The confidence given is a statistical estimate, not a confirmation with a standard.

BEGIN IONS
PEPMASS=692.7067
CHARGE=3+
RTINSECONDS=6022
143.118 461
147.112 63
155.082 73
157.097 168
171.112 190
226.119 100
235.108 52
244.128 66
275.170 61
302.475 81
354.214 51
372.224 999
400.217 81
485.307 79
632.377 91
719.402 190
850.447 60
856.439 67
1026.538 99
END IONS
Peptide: AVGDKVILDDVTMSFLPGAK [90%]
Mods: none | Chemical formula: C93H154N22O29S | Monoisotopic mass: 2075.0973 Da | Mass error: +0.5 ppm | Matched intensity: 95% | Cleavages seen: 9 of 19 | Observed mass: 2075.098 Da
Assigned peaks:
147.112 → y1
275.170 → y3
372.224 → y4
485.307 → y5
632.377 → y6
719.402 → y7
850.447 → y8
171.112 → b2
1026.538 → b10
354.214 → y4-18
143.118 → a2
155.082 → int PG
157.097 → int VG
226.119 → int PGA
235.108 → int SF
244.128 → int DK
400.217 → int VGDK

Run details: The sample comes from Microbacterium sp. LEw-1055. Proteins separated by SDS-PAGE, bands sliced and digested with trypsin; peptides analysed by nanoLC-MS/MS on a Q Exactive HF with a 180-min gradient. Sample details: strain: Viu22. Protease for the digest: trypsin. Instrument for these spectra: Q Exactive HF.